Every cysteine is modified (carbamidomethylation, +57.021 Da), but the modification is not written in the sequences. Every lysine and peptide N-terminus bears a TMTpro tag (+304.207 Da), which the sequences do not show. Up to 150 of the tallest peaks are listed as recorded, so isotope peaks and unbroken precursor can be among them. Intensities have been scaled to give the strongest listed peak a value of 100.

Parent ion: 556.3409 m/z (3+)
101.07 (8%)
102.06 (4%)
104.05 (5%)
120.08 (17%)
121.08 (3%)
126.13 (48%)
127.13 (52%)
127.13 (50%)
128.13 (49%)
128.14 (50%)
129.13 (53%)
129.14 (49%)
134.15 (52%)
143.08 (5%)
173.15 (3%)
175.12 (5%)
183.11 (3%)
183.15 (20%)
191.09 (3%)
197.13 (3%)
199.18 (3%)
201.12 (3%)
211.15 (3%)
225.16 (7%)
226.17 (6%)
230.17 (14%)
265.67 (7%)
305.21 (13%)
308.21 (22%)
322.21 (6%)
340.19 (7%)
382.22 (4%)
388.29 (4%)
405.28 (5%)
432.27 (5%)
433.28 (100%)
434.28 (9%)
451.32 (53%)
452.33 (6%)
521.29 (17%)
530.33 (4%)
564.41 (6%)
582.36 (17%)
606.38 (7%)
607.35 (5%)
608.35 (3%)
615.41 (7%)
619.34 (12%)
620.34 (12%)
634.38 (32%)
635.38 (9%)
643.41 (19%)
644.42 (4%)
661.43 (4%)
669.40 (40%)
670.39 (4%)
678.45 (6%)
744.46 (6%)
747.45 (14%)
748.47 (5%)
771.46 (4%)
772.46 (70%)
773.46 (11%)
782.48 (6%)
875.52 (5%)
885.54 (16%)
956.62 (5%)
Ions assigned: 451.32 = y1 +K, 582.36 = y2 +M, 669.40 = y3 +S, 782.48 = y4 +L, 433.28 = b1 +Q, 530.33 = b2 +P, 643.41 = b3 +I, 772.46 = b4 +E, 885.54 = b5 +L, 405.28 = a1, 615.41 = a3, 744.46 = a4, 183.11 = int(LS-18), 183.15 = int(PI-28), 201.12 = int(LS), 211.15 = int(PI), 340.19 = int(PIE), 101.07 = imm(Q), 102.06 = imm(E), 104.05 = imm(M), 305.21 = tag ion, 126.13 = reporter, 127.13 = reporter, 127.13 = reporter, 128.13 = reporter, 128.14 = reporter, 129.13 = reporter, 129.14 = reporter, 134.15 = reporter, 434.28 = b1 iso1, 452.33 = y1 iso1, 644.42 = b3 iso1, 670.39 = y3 iso1, 773.46 = b4 iso1
Peptide: QPIELLSMK
Estimated probability: 99%
Mass error: +1.4 ppm | Bond coverage: 8 of 8 | Protein match: Pre-mRNA-splicing factor SPF27 (Bcas2, Q9D287) | Position in protein: 77-85 | Protein's organism: Mus musculus | Observed mass: 1666.001 Da | Order not shown by the fragments: none

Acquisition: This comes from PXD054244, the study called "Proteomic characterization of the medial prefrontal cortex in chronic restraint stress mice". The sample was prepared from Mus musculus. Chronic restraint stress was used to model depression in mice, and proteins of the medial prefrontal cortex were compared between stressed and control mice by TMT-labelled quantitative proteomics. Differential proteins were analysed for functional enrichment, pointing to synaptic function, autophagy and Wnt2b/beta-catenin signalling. Sample details: material: medial prefrontal cortex. Cleavage enzyme: trypsin. The instrument was Orbitrap Fusion Lumos.